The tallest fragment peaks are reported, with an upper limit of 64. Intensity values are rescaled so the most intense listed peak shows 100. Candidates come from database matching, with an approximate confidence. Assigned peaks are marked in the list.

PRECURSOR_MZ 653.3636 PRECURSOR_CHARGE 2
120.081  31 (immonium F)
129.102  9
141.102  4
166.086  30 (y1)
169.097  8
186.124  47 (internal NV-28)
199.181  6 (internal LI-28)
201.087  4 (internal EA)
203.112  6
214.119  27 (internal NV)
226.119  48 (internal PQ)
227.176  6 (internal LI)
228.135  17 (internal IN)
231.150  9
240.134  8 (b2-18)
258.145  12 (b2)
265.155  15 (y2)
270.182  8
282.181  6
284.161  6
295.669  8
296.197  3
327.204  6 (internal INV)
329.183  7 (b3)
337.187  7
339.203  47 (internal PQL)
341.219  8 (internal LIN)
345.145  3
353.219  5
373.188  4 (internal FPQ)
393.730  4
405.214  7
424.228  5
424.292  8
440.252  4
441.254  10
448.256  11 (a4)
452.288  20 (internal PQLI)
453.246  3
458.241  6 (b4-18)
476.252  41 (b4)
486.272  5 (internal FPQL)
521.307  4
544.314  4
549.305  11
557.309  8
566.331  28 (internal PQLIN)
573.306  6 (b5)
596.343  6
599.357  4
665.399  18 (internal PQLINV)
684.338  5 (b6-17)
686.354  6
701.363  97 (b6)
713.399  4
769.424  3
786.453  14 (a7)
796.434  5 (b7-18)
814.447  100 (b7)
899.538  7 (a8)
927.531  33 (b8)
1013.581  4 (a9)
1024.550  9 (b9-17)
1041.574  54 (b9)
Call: KEAFPQLINVF 99%
Molecular formula: C63H96N14O16 | Mass error: -0.2 ppm | Share of listed intensity explained: 82% | Bond coverage: 9 of 10 | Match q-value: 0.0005 | Observed mass: 1304.713 Da | Residues whose order the peaks leave open: K1-E2

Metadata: The sample material stems from Caenorhabditis elegans. Sample details: strain: syp-4::ha(ie29); gfp::cosa-1(meIs8); genotype: HA-tagged SYP-4, GFP-tagged COSA-1; material: meiotic nuclei from germline; time: young adult (48 hours after L1); medium: peptone-enriched nematode growth medium with E. coli OP50; treatment: bait: anti-HA antibody (SYP-4::HA); extract: anti-HA immunoprecipitation, in-gel digestion. Protease for the digest: chymotrypsin.